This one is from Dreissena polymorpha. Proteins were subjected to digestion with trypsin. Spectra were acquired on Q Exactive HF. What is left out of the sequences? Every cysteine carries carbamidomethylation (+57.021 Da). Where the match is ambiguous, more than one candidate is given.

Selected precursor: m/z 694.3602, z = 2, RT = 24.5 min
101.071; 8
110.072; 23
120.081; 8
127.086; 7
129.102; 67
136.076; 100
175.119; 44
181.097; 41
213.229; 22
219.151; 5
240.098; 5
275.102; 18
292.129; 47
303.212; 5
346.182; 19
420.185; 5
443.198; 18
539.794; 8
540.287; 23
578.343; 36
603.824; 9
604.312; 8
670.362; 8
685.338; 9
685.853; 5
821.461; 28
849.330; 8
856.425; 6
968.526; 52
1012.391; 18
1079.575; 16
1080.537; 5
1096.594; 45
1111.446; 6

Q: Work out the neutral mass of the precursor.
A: 1386.706 Da; that is (m/z − 1.00728) times 2.

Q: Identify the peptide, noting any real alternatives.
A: YQQFKDFQKR
Probability: 99%

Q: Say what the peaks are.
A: 101.071 (imm(Q)), 120.081 (imm(F)), 136.076 (imm(Y)), 175.119 (y1+), 275.102 (b2-NH3+), 292.129 (b2+), 303.212 (y2+), 420.185 (b3+), 539.794 (y8-H2O++), 540.287 (y8-NH3++), 578.343 (y4+), 603.824 (y9-H2O++), 604.312 (y9-NH3++), 685.853 (prec-NH3++), 821.461 (y6+), 968.526 (y7+), 1079.575 (y8-NH3+), 1096.594 (y8+)